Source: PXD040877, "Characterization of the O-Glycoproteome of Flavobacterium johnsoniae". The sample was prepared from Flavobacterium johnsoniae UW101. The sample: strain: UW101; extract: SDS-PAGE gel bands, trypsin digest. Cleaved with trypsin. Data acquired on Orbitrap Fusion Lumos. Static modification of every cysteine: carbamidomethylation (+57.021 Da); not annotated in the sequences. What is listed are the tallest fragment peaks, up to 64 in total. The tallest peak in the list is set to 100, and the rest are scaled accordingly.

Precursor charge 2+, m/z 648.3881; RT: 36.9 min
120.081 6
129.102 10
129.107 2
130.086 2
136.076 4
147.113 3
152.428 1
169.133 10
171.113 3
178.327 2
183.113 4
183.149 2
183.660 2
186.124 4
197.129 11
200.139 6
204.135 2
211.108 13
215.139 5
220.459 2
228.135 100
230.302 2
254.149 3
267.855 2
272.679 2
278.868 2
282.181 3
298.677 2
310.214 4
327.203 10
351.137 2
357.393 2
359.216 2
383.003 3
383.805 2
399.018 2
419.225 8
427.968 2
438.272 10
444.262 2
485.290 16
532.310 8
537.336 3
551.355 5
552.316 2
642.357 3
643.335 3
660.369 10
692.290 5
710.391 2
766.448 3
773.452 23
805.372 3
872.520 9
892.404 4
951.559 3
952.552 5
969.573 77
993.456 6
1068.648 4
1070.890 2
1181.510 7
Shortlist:
#1 LNVPVIQINTGK, probability 0.99
Mass error: +0.6 ppm; Share of listed intensity explained: 78%; Source protein: Hydrogenase accessory protein HypB (Fjoh_3904, A5FD02); Organism: Flavobacterium johnsoniae
Peak assignments:
mz,ion
147.113,y1
204.135,y2
419.225,y4
532.310,y5
660.369,y6
773.452,y7
872.520,y8
969.573,y9
485.290,y9++
1068.648,y10
228.135,b2
327.203,b3
129.102,y1-H2O
130.086,y1-NH3
186.124,y2-H2O
642.357,y6-H2O
643.335,y6-NH3
951.559,y9-H2O
952.552,y9-NH3
211.108,b2-NH3
200.139,a2
169.133,internal-VP-CO
197.129,internal-VP
310.214,internal-PVI
438.272,internal-PVIQ
551.355,internal-PVIQI